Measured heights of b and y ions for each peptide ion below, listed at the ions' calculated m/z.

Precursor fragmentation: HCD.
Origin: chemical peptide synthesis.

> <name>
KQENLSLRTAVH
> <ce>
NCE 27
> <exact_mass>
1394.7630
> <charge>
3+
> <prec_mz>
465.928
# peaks
156.077 | 1.00 <y(1)+>
255.145 | 0.06 <y(2)+>
257.161 | 0.04 <b(2)+>
292.169 | 0.01 <y(5)++>
326.182 | 0.01 <y(3)+>
348.711 | 0.01 <y(6)++>
350.685 | 0.01 <b(6)++>
386.203 | 0.02 <b(3)+>
392.227 | 0.04 <y(7)++>
427.230 | 0.03 <y(4)+>
448.769 | 0.03 <y(8)++>
500.246 | 0.02 <b(4)+>
505.791 | 0.11 <y(9)++>
535.801 | 0.01 <b(9)++>
570.312 | 0.42 <y(10)++>
571.320 | 0.22 <b(10)++>
583.331 | 0.02 <y(5)+>
613.330 | 0.03 <b(5)+>
620.854 | 0.53 <b(11)++>
634.341 | 0.49 <y(11)++>
696.415 | 0.02 <y(6)+>
700.362 | 0.01 <b(6)+>
783.447 | 0.05 <y(7)+>
896.531 | 0.01 <y(8)+>
1010.574 | 0.02 <y(9)+>
1139.617 | 0.01 <y(10)+>
1141.632 | 0.01 <b(10)+>
$$$$

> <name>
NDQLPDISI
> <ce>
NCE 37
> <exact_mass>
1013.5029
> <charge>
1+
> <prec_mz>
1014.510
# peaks
219.134 | 0.11 <y(2)+>
230.077 | 0.30 <b(2)+>
358.136 | 1.00 <b(3)+>
471.220 | 0.12 <b(4)+>
544.298 | 0.10 <y(5)+>
$$$$

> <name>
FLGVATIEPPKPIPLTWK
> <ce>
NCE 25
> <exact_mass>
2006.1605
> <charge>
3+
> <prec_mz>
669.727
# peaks
147.113 | 0.01 <y(1)+>
261.160 | 0.24 <b(2)+>
318.181 | 0.10 <b(3)+>
333.192 | 0.01 <y(2)+>
417.250 | 0.04 <b(4)+>
434.240 | 0.01 <y(3)+>
488.287 | 0.01 <b(5)+>
588.861 | 0.09 <y(10)++>
644.377 | 0.04 <y(5)+>
653.382 | 0.02 <y(11)++>
709.924 | 0.03 <y(12)++>
760.448 | 0.12 <y(13)++>
787.471 | 0.01 <b(15)++>
795.966 | 0.39 <y(14)++>
845.501 | 0.07 <y(15)++>
854.513 | 0.02 <y(7)+>
874.011 | 1.00 <y(16)++>
930.553 | 0.06 <y(17)++>
1176.714 | 0.05 <y(10)+>
$$$$

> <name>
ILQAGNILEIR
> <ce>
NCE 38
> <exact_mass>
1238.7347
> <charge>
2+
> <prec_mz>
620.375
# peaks
175.119 | 0.22 <y(1)+>
227.175 | 0.20 <b(2)+>
288.203 | 0.44 <y(2)+>
355.234 | 0.12 <b(3)+>
417.246 | 0.21 <y(3)+>
426.271 | 0.02 <b(4)+>
530.330 | 0.32 <y(4)+>
597.336 | 0.01 <b(6)+>
643.414 | 0.14 <y(5)+>
757.457 | 0.11 <y(6)+>
814.478 | 0.68 <y(7)+>
885.515 | 1.00 <y(8)+>
1013.574 | 0.62 <y(9)+>
1126.658 | 0.08 <y(10)+>
$$$$

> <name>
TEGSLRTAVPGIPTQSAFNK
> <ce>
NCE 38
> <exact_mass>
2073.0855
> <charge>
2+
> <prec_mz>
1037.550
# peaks
147.113 | 0.15 <y(1)+>
231.098 | 0.03 <b(2)+>
261.156 | 0.43 <y(2)+>
408.224 | 0.30 <y(3)+>
479.261 | 0.17 <y(4)+>
535.285 | 0.04 <b(11)++>
566.293 | 0.17 <y(5)+>
644.336 | 0.11 <b(6)+>
694.352 | 0.04 <y(6)+>
745.384 | 0.05 <b(7)+>
816.421 | 0.25 <b(8)+>
892.452 | 0.48 <y(8)+>
915.489 | 0.72 <b(9)+>
1069.564 | 0.44 <b(11)+>
1159.611 | 0.17 <y(11)+>
1182.648 | 1.00 <b(12)+>
1380.748 | 0.04 <b(14)+>
$$$$

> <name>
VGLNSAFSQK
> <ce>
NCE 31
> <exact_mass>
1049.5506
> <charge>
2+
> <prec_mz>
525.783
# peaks
147.113 | 0.14 <y(1)+>
157.097 | 0.25 <b(2)+>
270.181 | 0.14 <b(3)+>
275.171 | 0.07 <y(2)+>
362.203 | 0.35 <y(3)+>
384.224 | 0.07 <b(4)+>
391.196 | 0.01 <y(7)++>
447.738 | 0.05 <y(8)++>
471.256 | 0.01 <b(5)+>
476.248 | 0.02 <y(9)++>
509.272 | 0.34 <y(4)+>
580.309 | 0.30 <y(5)+>
667.341 | 0.68 <y(6)+>
781.384 | 1.00 <y(7)+>
894.468 | 0.20 <y(8)+>
951.489 | 0.87 <y(9)+>
$$$$

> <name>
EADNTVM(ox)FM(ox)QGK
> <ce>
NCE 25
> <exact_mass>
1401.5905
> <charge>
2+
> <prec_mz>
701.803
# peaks
147.113 | 0.04 <y(1)+>
201.087 | 0.08 <b(2)+>
204.134 | 0.21 <y(2)+>
316.114 | 0.06 <b(3)+>
332.193 | 0.17 <y(3)+>
387.170 | 0.01 <y(6)++>
430.157 | 0.05 <b(4)+>
436.704 | 0.02 <y(7)++>
479.228 | 0.21 <y(4)+>
487.228 | 0.05 <y(8)++>
531.205 | 0.14 <b(5)+>
544.249 | 0.06 <y(9)++>
601.763 | 0.10 <y(10)++>
626.297 | 0.47 <y(5)+>
630.273 | 0.07 <b(6)+>
637.281 | 0.03 <y(11)++>
773.332 | 1.00 <y(6)+>
777.308 | 0.03 <b(7)+>
872.400 | 0.56 <y(7)+>
924.377 | 0.02 <b(8)+>
973.448 | 0.28 <y(8)+>
1071.412 | 0.02 <b(9)+>
1087.491 | 0.12 <y(9)+>
1199.471 | 0.03 <b(10)+>
1202.518 | 0.14 <y(10)+>
1256.492 | 0.01 <b(11)+>
1273.555 | 0.01 <y(11)+>
$$$$

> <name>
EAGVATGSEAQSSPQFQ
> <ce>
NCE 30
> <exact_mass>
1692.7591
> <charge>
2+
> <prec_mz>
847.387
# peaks
147.076 | 0.43 <y(1)+>
201.087 | 0.04 <b(2)+>
258.108 | 0.12 <b(3)+>
294.145 | 0.70 <y(2)+>
357.177 | 0.10 <b(4)+>
422.203 | 0.05 <y(3)+>
428.214 | 0.06 <b(5)+>
519.256 | 1.00 <y(4)+>
529.262 | 0.06 <b(6)+>
586.283 | 0.03 <b(7)+>
606.288 | 0.13 <y(5)+>
673.315 | 0.06 <b(8)+>
693.320 | 0.03 <y(6)+>
802.358 | 0.07 <b(9)+>
821.379 | 0.03 <y(7)+>
873.395 | 0.07 <b(10)+>
892.416 | 0.03 <y(8)+>
1001.453 | 0.07 <b(11)+>
1088.485 | 0.03 <b(12)+>
1165.512 | 0.01 <y(11)+>
1175.517 | 0.07 <b(13)+>
1266.560 | 0.01 <y(12)+>
1337.597 | 0.01 <y(13)+>
1400.629 | 0.03 <b(15)+>
$$$$

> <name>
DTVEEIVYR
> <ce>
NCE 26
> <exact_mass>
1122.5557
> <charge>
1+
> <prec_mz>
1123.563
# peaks
175.119 | 0.18 <y(1)+>
338.182 | 0.04 <y(2)+>
550.335 | 0.27 <y(4)+>
574.235 | 0.22 <b(5)+>
679.377 | 0.35 <y(5)+>
687.320 | 0.27 <b(6)+>
786.388 | 0.19 <b(7)+>
907.488 | 0.03 <y(7)+>
949.451 | 0.05 <b(8)+>
1008.536 | 1.00 <y(8)+>
$$$$

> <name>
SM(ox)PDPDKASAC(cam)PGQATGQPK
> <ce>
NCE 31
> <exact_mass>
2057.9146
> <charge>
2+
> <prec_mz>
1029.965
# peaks
235.075 | 0.26 <b(2)+>
244.166 | 0.64 <y(2)+>
429.246 | 0.09 <y(4)+>
530.293 | 0.09 <y(5)+>
806.891 | 1.00 <y(16)++>
864.404 | 0.09 <y(17)++>
883.463 | 0.50 <y(9)+>
912.931 | 0.78 <y(18)++>
1043.494 | 0.10 <y(10)+>
1114.531 | 0.09 <y(11)+>
1176.466 | 0.09 <b(11)+>
1201.563 | 0.24 <y(12)+>
1272.600 | 0.14 <y(13)+>
$$$$

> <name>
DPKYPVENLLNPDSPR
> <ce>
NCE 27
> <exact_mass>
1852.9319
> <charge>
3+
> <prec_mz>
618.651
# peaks
175.119 | 0.01 <y(1)+>
213.087 | 0.02 <b(2)+>
272.172 | 0.03 <y(2)+>
286.145 | 0.24 <y(5)++>
301.153 | 0.02 <b(5)++>
341.182 | 0.04 <b(3)+>
343.167 | 0.10 <y(6)++>
350.687 | 0.01 <b(6)++>
359.204 | 0.17 <y(3)+>
399.709 | 0.01 <y(7)++>
415.208 | 0.05 <b(7)++>
456.251 | 0.01 <y(8)++>
472.230 | 0.33 <b(8)++>
474.231 | 0.06 <y(4)+>
504.245 | 0.09 <b(4)+>
528.772 | 0.29 <b(9)++>
571.283 | 1.00 <y(5)+>
577.794 | 0.01 <y(10)++>
585.314 | 0.07 <b(10)++>
601.298 | 0.02 <b(5)+>
642.335 | 0.03 <b(11)++>
675.854 | 0.01 <y(12)++>
685.326 | 1.00 <y(6)+>
700.366 | 0.09 <b(6)+>
757.386 | 0.01 <y(13)++>
798.410 | 0.39 <y(7)+>
821.433 | 0.01 <y(14)++>
829.409 | 0.12 <b(7)+>
911.495 | 0.03 <y(8)+>
943.452 | 0.36 <b(8)+>
1025.537 | 0.03 <y(9)+>
1056.536 | 0.22 <b(9)+>
1154.580 | 0.01 <y(10)+>
1169.620 | 0.04 <b(10)+>
1283.663 | 0.02 <b(11)+>
$$$$

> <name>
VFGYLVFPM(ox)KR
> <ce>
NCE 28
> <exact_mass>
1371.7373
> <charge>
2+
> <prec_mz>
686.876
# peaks
175.119 | 0.08 <y(1)+>
247.144 | 0.35 <b(2)+>
303.214 | 0.02 <y(2)+>
304.166 | 0.44 <b(3)+>
347.689 | 0.02 <y(5)++>
397.223 | 0.03 <y(6)++>
450.249 | 0.01 <y(3)+>
453.765 | 0.14 <y(7)++>
467.229 | 0.23 <b(4)+>
535.297 | 0.25 <y(8)++>
547.302 | 0.56 <y(4)+>
563.807 | 0.59 <y(9)++>
580.313 | 0.34 <b(5)+>
637.342 | 0.47 <y(10)++>
679.381 | 0.18 <b(6)+>
694.370 | 1.00 <y(5)+>
793.439 | 0.88 <y(6)+>
826.450 | 0.04 <b(7)+>
906.523 | 0.58 <y(7)+>
1069.586 | 0.07 <y(8)+>
1126.608 | 0.44 <y(9)+>
1273.676 | 0.02 <y(10)+>
$$$$